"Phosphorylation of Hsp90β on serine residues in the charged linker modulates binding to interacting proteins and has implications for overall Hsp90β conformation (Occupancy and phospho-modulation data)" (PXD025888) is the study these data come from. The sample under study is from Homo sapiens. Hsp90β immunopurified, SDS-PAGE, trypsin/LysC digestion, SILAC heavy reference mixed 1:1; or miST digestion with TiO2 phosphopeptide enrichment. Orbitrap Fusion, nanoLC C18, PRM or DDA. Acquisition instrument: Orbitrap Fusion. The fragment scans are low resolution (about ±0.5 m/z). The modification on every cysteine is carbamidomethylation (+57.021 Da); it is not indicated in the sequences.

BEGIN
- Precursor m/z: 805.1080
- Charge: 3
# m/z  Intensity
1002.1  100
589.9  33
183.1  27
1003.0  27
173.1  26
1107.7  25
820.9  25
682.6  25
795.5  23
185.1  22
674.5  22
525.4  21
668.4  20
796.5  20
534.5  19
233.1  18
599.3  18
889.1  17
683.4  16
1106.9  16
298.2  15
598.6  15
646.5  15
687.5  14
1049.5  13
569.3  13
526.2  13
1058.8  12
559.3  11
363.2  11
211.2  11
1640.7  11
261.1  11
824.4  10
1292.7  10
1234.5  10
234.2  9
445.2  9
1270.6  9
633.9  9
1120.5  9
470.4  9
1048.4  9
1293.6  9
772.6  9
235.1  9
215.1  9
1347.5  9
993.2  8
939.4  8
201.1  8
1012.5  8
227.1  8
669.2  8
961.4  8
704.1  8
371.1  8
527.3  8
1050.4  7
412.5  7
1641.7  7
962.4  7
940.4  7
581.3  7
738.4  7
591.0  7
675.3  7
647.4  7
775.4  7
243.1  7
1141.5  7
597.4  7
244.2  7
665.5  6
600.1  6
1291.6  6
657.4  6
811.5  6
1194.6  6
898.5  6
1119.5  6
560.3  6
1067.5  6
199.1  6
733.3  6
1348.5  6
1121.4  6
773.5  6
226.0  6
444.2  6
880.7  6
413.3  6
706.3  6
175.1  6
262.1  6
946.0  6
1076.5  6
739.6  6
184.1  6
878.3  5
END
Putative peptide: SLPLPEK(+8.01)PHK(+8.01)EENSEIVVWR(+10.01), probability 0.99
Chemical formula: C90[13C]18H171N21[15N]8O32 | Explained intensity: 34% | Bond coverage: 17 of 19 | Protein match: Sulfhydryl oxidase 2 (QSOX2, Q6ZRP7) | Neutral mass: 2412.302 Da | Order not shown by the fragments: S1-L2, P5-E6
What each peak is: 1002.1 [y16²⁺] | 183.1 [b2-H2O] | 173.1 [a2] | 820.9 [y13²⁺] | 682.6 [y5] | 185.1 [y1] | 889.1 [y14²⁺] | 298.2 [b3] | 569.3 [y4] | 1058.8 [y17²⁺] | 1640.7 [y13] | 1270.6 [y10] | 470.4 [y3] | 772.6 [y12²⁺] | 993.2 [y16-H2O²⁺] | 201.1 [b2] | 1012.5 [y8] | 704.1 [y11²⁺] | 371.1 [y2] | 1641.7 [y13+i] | 1141.5 [y9] | 665.5 [y5-NH3] | 811.5 [y6] | 898.5 [y7] | 706.3 [y17³⁺]